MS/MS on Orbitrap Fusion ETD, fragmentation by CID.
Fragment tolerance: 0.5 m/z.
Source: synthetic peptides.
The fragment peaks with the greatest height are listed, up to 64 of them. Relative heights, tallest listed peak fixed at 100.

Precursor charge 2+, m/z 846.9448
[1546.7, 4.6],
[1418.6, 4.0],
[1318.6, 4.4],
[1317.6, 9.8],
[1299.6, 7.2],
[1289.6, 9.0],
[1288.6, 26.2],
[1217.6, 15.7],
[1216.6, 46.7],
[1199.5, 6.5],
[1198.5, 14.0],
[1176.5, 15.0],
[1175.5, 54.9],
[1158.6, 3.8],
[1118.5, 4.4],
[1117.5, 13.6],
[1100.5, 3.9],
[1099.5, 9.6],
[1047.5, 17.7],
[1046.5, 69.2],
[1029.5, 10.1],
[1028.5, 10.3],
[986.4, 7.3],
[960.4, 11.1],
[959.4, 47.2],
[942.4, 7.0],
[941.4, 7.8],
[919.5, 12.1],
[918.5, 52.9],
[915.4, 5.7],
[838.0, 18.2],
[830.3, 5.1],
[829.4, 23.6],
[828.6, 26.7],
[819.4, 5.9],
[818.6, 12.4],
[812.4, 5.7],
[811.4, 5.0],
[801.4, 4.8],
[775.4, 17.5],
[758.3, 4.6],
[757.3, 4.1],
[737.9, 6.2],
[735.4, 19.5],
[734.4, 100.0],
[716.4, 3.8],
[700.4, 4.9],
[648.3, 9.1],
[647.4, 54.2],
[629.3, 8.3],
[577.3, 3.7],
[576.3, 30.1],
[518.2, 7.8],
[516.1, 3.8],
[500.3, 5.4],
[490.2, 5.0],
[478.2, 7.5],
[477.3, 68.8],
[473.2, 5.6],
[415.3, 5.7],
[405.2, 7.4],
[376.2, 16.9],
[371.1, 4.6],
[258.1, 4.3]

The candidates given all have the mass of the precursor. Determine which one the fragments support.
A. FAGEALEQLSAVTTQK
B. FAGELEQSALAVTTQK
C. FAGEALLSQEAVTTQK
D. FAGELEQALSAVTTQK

D
Number of matched b and y ions: 16 for A, 17 for B, 14 for C and 19 for D.

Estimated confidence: near certain, 99%
Matched peaks:
734.4	y7
1046.5	y10
477.3	y4
1175.5	y11
647.4	y6
918.5	y9
959.4	b9
1216.6	b12
576.3	y5
1288.6	y12
735.4	y7 iso1
838.0	precursor-H2O++
1047.5	y10 iso1
775.4	b7
376.2	y3
1217.6	b12 iso1
1176.5	y11 iso1
1198.5	b12-H2O
1117.5	b11
919.5	y9 iso1
960.4	b9 iso1
1028.5	b10-H2O
1317.6	b13
1099.5	b11-H2O
648.3	y6 iso1
1289.6	y12 iso1
629.3	b6-H2O
941.4	b9-H2O
518.2	b5
478.2	y4 iso1
405.2	b4
1299.6	b13-H2O
737.9	y14++
500.3	b5-H2O
490.2	a5
700.4	y13-H2O++
758.3	b7-NH3
1546.7	b15
1318.6	b13 iso1
1118.5	b11 iso1
757.3	b7-H2O
1418.6	b14
716.4	y7-H2O
1158.6	y11-NH3
577.3	y5 iso1